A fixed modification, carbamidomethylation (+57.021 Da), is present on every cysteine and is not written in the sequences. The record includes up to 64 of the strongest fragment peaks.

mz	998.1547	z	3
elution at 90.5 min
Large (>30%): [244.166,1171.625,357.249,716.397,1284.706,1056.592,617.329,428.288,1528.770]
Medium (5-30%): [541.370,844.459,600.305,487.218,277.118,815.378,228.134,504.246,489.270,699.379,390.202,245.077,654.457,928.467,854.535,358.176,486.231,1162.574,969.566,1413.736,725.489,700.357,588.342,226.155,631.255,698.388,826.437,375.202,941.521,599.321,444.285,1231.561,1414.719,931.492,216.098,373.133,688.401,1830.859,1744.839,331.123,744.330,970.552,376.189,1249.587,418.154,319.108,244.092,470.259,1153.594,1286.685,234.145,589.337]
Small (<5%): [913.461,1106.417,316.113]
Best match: QVFELVQSCASSQDELDSDEALLALPK (99%)
Modified residues: only the fixed ones
Explained intensity: 85%
Bond coverage: 21 of 26
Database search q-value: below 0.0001
Protein: 3'(2'),5'-bisphosphate nucleotidase (SMACR_05709, A0A8S8ZSU2)
Position in protein: 128-154
Organism: Sordaria macrospora
Measured neutral mass: 2991.442 Da
Order not shown by the fragments: Q1-V2, C9-S11, S12-Q13, P26-K27
Fragment ions:
- 244.166: y_2
- 1171.625: y_11
- 357.249: y_3
- 716.397: b_6
- 1284.706: y_12
- 1056.592: y_10
- 617.329: b_5
- 428.288: y_4
- 1528.770: y_14
- 541.370: y_5
- 844.459: b_7
- 600.305: b_5-NH3
- 487.218: b_4-NH3
- 277.118: FE internal
- 228.134: b_2
- 504.246: b_4
- 489.270: VFEL internal
- 699.379: b_6-NH3
- 390.202: FEL internal
- 245.077: DE internal
- 654.457: y_6
- 854.535: y_8
- 358.176: b_3-NH3
- 486.231: b_4-H2O
- 969.566: y_9
- 1413.736: y_13
- 725.489: y_7
- 226.155: y_2-H2O
- 698.388: b_6-H2O
- 826.437: b_7-H2O
- 375.202: b_3
- 599.321: b_5-H2O
- 931.492: b_8
- 216.098: QS internal
- 373.133: QDE internal
- 688.401: a_6
- 331.123: SQD internal
- 376.189: VFE internal
- 1249.587: b_11
- 418.154: SSQD internal
- 319.108: SCA internal
- 244.092: QD internal
- 470.259: ELVQ internal
- 589.337: a_5
- 316.113: DEA internal

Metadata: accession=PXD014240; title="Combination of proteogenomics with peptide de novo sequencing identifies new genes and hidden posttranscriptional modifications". The sample is from Sordaria macrospora. Conditions of this sample: strain: R19027 (wild type); genotype: wild type; genome: PRJNA391581; material: mycelium; time: 7 days; medium: BMM liquid medium; method: trypsin digestion, pH 8. Proteolytic enzyme: trypsin.